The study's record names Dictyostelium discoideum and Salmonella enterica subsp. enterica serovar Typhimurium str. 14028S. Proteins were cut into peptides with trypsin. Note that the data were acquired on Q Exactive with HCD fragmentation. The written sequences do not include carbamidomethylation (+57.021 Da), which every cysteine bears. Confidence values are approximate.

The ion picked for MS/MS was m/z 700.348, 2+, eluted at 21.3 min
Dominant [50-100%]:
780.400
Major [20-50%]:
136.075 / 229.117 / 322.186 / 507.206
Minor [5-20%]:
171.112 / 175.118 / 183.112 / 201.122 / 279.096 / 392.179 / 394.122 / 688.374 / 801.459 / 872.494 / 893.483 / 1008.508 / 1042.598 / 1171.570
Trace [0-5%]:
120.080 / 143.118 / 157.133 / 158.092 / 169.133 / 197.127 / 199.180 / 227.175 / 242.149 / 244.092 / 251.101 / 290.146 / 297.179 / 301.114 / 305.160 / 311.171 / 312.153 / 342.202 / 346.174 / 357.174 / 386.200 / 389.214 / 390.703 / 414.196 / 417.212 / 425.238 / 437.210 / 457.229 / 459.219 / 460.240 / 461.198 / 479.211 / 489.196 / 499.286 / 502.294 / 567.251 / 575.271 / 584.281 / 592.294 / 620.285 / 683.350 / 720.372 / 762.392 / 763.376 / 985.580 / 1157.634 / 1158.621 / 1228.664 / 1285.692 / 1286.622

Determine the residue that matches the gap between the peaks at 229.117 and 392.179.
Observed difference: 163.062. Matching residue: tyrosine (Y). Residue mass: 163.063.

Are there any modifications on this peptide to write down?
Modifications to report: none.

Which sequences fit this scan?
LDYDIPVFDFR (secure, 99%)

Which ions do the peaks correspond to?
120.080 is immonium F; 136.075 is immonium Y; 158.092 is y1-NH3; 169.133 is PV-CO internal; 175.118 is y1; 197.127 is PV internal; 201.122 is a2; 229.117 is b2; 251.101 is DY-CO internal; 279.096 is DY internal; 305.160 is y2-NH3; 322.186 is y2; 390.703 is y6++; 392.179 is b3; 394.122 is DYD internal; 425.238 is DIPV internal; 437.210 is y3; 459.219 is PVFD internal; 479.211 is a4; 489.196 is b4-H2O; 507.206 is b4; 567.251 is y4-NH3; 584.281 is y4; 592.294 is a5; 620.285 is b5; 683.350 is y5; 762.392 is y6-H2O; 763.376 is y6-NH3; 780.400 is y6; 893.483 is y7; 1008.508 is y8; 1171.570 is y9
Apparently also in the isolation window: IGADGIALWLVDR [z=2] - 171.112 is b2; 242.149 is b3; 290.146 is y2; 357.174 is b4; 389.214 is y3; 414.196 is b5; 502.294 is y4; 688.374 is y5; 801.459 is y6; 872.494 is y7; 985.580 is y8; 1042.598 is y9; 1228.664 is y11